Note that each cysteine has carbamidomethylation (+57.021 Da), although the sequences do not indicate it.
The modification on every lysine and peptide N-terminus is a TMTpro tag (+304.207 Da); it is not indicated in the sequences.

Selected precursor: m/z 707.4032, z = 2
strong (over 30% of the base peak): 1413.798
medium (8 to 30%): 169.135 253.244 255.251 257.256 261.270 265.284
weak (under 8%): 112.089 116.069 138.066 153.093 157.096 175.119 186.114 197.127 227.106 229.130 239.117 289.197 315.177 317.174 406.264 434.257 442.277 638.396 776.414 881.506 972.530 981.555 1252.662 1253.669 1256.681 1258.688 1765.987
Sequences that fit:
1) EVGGEPVPVAR | good
Modifications: only the fixed ones
Chemical formula: C56[13C]7H105N15[15N]2O19
Error: -2.1 ppm
Intensity explained: 46%
Bond coverage: 4 of 10
Order not shown by the fragments: V2-E5, P6-V7, P8-A10
Explained peaks:
175.119  y1
442.277  y4
638.396  y6
434.257  b1
776.414  b5
972.530  b7
229.130  y2-NH3
406.264  a1
1413.798  precursor

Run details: The analysed material came from Cricetulus griseus. Sample details: run type: fraction series; strain: CHO-K1 GS; material: cells; extract: tryptic peptides, high pH reversed-phase fraction; fraction: fraction 1. The protease used was trypsin. Source instrument: timsTOF Pro.